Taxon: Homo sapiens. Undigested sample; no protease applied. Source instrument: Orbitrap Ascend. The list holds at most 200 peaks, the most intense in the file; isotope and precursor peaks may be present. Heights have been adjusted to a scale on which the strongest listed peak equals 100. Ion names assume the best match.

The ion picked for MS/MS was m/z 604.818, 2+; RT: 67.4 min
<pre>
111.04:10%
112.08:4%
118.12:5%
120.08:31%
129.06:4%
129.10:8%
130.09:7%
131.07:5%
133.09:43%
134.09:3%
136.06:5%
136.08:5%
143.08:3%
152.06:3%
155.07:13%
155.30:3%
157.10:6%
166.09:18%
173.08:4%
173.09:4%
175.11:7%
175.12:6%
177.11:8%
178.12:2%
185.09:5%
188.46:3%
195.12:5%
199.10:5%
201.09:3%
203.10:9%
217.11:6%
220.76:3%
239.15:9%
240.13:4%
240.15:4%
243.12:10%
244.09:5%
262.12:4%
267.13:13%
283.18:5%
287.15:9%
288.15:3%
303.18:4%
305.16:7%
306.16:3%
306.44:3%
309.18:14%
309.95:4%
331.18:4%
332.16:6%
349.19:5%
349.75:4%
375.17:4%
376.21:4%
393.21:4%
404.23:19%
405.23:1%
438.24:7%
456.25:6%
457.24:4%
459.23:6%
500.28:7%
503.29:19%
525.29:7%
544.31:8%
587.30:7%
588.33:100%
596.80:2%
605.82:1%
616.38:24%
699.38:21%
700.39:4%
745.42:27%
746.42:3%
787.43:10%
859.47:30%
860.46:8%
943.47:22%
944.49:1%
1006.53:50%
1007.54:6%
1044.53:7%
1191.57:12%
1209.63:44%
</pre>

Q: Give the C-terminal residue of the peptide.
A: The residue is arginine (R).

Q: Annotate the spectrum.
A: 120.08 (immonium F), 175.11 (a2), 175.12 (y1), 185.09 (b2-H2O), 203.10 (b2), 303.18 (y2), 332.16 (b3-H2O), 404.23 (y3), 405.23 (y3 13C), 503.29 (y4), 616.38 (y5), 745.42 (y6), 746.42 (y6 13C), 859.47 (y7), 860.46 (y7 13C), 1006.53 (y8), 1007.54 (y8 13C)

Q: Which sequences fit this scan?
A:
1. TTFNELVTQR	0.99